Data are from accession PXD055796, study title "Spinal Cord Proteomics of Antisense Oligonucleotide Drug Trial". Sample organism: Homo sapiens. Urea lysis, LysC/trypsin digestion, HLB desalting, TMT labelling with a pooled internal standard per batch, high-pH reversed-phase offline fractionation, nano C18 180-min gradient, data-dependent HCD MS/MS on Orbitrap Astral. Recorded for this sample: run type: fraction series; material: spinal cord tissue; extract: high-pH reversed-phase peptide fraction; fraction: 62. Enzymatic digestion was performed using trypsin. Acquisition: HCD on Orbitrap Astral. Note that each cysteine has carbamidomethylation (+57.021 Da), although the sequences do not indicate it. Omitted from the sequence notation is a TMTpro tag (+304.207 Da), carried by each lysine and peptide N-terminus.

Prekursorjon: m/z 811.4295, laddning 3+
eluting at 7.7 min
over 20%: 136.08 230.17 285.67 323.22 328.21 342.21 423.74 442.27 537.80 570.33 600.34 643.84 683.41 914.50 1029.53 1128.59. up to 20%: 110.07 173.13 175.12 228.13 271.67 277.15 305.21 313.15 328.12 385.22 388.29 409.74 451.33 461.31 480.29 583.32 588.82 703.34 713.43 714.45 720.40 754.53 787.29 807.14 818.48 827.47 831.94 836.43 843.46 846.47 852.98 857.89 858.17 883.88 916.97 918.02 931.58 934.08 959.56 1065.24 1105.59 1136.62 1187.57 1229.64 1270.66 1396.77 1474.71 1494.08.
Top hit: HQLYIDETVN[Deamidated]SNIPTNLR (prob. 99%)
Mods: deamidation on N10
Elemental formula: C100[13C]7H171N27[15N]2O35
Share of listed intensity explained: 68%
Backbone bonds with an ion: 14 of 17
Protein's organism: Homo sapiens
Measured neutral mass: 2431.267 Da
Stretches of unproven order: P14-L17
Ion assignments:
285.67 b2²⁺
600.34 y5
342.21 b3²⁺
423.74 b4²⁺
442.27 b1
570.33 b2
683.41 b3
1029.53 y9
643.84 b8-H2O²⁺
136.08 imm Y
1128.59 y10
914.50 y8
537.80 b6²⁺
175.12 y1
110.07 imm H
1229.64 y11
480.29 b5²⁺
916.97 b13²⁺
583.32 y5-NH3
713.43 y6
313.15 internal PTN
846.47 b4
959.56 b5
385.22 y3-NH3
277.15 b2-NH3²⁺
228.13 internal NI
305.21 tag ion
827.47 y7
818.48 a4